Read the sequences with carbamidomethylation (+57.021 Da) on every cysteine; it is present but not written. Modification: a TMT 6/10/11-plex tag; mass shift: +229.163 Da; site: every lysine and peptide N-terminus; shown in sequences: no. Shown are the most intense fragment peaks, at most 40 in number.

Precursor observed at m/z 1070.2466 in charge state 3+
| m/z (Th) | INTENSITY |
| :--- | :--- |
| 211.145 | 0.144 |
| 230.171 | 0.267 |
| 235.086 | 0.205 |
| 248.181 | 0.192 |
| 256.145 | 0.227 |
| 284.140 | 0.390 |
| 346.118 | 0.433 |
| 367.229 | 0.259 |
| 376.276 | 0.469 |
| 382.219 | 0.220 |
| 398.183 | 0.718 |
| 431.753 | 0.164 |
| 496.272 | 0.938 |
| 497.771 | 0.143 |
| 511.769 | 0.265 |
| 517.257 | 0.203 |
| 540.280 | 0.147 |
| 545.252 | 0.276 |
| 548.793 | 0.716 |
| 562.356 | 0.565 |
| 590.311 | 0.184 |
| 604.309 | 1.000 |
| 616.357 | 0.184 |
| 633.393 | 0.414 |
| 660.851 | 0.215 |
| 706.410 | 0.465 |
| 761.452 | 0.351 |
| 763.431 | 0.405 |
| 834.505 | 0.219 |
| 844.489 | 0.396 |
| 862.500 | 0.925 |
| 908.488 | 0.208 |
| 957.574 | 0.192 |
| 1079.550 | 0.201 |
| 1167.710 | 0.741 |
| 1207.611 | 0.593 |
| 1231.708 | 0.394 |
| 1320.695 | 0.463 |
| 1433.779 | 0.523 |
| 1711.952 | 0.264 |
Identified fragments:
- 376.28: y1 +K
- 562.36: y2 +W
- 633.39: y3 +A
- 761.45: y4 +Q
- 908.49: y5 +M(ox)
- 1231.71: y8 +PLL
- 616.36: y8^2+
- 367.23: b1 +H
- 496.27: b2 +E
- 706.41: b4 +PI
- 763.43: b5 +G
- 382.22: b5^2+
- 862.50: b6 +V
- 431.75: b6^2+
- 511.77: b7^2+ +C
- 1079.55: b8 +G
- 540.28: b8^2+
- 1207.61: b9 +Q
- 604.31: b9^2+
- 1320.70: b10 +I
- 660.85: b10^2+
- 1433.78: b11 +I
- 957.57: y6-64
- 1167.71: y8-64
- 1711.95: y12-64
- 844.49: b6-18
- 834.51: a6
- 211.15: int PI
- 256.15: int PW-28
- 284.14: int PW
- 346.12: int CGQ
- 398.18: int PWN
- 545.25: int PWNF
- 230.17: intact tag
Call: HEPIGVCGQIIPWNFPLLM(ox)QAWK
Estimated probability: 0.99
Elemental formula: C145[13C]8H232N34[15N]2O35S2 | Calculated mass: 3207.7131 Da | Mass error: +1.5 ppm | Bond coverage: 16 of 22 | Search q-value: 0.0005 | From protein: Aldehyde dehydrogenase, mitochondrial-like (LOC115554282, A0A8C5AY54) | Residues: 199-221 | Precursor neutral mass: 3207.718 Da | Order not fixed by the main ion series: P3-I4, P12-F15, P16-L18

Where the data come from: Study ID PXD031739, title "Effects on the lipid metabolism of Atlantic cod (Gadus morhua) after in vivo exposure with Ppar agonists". Sampled organism(s): Gadus morhua. Juvenile male Atlantic cod were injected with the Ppar agonists WY-14,643 or GW501516 at low and high dose, or with solvent control. Liver proteomics with TMT 10-plex labelling was used to study effects on lipid metabolism. Conditions of this sample: material: liver. Proteolysis: trypsin. Instrument: Q Exactive (fragmentation by HCD).